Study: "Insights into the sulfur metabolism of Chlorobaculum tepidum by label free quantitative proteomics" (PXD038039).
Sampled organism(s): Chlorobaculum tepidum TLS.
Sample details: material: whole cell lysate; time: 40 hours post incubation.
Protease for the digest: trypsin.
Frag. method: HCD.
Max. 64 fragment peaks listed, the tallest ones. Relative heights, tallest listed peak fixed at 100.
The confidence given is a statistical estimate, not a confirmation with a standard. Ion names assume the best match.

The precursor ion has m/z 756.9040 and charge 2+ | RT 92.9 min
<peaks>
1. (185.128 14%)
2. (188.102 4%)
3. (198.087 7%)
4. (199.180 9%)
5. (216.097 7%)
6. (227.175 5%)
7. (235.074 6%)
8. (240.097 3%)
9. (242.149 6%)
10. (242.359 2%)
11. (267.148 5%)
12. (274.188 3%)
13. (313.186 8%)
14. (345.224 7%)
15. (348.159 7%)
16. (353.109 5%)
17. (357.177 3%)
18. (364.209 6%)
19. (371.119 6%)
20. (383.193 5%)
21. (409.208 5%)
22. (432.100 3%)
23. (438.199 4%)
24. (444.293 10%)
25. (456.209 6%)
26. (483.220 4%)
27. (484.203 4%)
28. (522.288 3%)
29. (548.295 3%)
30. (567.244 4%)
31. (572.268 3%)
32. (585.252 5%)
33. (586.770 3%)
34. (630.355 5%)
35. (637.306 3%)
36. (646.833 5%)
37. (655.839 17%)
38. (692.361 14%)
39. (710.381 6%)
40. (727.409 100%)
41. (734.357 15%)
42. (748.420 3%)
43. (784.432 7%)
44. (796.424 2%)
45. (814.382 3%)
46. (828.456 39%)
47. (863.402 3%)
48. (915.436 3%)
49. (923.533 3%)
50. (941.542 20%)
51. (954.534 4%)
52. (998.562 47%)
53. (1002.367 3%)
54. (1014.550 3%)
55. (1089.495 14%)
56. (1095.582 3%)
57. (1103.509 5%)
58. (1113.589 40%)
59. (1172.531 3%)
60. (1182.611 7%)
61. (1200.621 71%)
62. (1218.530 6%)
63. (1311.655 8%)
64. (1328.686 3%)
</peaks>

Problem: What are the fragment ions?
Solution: y2 274.188; y3 345.224; y4 444.293; y6 630.355; y7 727.409; y7 2+ 364.209; y8 828.456; y9 941.542; y10 998.562; y11 1113.589; y12 1200.621; y13 1328.686; b2 185.128; b3 313.186; b6 572.268; y7-NH3 710.381; y9-H2O 923.533; y11-H2O 1095.582; y11-H2O 2+ 548.295; y12-H2O 1182.611; y13-NH3 1311.655; y13-H2O 2+ 655.839; b4-NH3 383.193; int. QS-CO 188.102; int. QS-H2O 198.087; int. QS 216.097; int. LQ 242.149; int. GEVA 357.177

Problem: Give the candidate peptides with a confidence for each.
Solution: ALQSN(+0.98)GLTPGEVAVR
Confidence in the match: 99%
Also possible: n/a